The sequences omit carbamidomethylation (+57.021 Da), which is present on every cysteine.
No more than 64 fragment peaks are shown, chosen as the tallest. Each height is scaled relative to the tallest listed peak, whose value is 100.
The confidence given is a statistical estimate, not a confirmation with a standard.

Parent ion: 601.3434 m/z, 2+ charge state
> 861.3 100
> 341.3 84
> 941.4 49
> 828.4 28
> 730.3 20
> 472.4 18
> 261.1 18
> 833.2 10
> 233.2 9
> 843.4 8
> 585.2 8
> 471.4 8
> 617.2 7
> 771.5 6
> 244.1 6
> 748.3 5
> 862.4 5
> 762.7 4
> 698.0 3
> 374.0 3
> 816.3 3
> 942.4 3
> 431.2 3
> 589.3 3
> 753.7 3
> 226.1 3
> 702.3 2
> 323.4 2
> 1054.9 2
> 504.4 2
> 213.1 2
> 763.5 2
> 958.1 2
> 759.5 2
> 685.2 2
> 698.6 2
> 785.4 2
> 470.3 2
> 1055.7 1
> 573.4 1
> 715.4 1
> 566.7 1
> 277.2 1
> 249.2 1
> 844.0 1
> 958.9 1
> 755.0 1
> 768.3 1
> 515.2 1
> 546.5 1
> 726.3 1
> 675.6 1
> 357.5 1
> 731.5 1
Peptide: FLLGWLMPPK, 0.99
PTMs: none; Explained intensity: 80%; Backbone bonds with an ion: 7 of 9; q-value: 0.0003; Precursor neutral mass: 1200.672 Da; Residues whose order the peaks leave open: F1-L2, P9-K10
Peaks accounted for:
y2 244.1
y3 341.3
y5 585.2
y6 771.5
y7 828.4
y8 941.4
y8^2 471.4
b2 261.1
b4 431.2
b5 617.2
b6 730.3
b7 861.3
y2-H2O 226.1
b7-H2O 843.4
a2 233.2
a5 589.3
a6 702.3
b7+i 862.4
y8+i 942.4

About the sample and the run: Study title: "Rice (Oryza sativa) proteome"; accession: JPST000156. The sample originates from Oryza sativa. Sample details: material: undifferentiated cultured cells; extract: tryptic digest. Digestion was done with trypsin. MS instrument: LTQ Orbitrap. Fragments were measured at unit resolution, so match them within 0.5 m/z.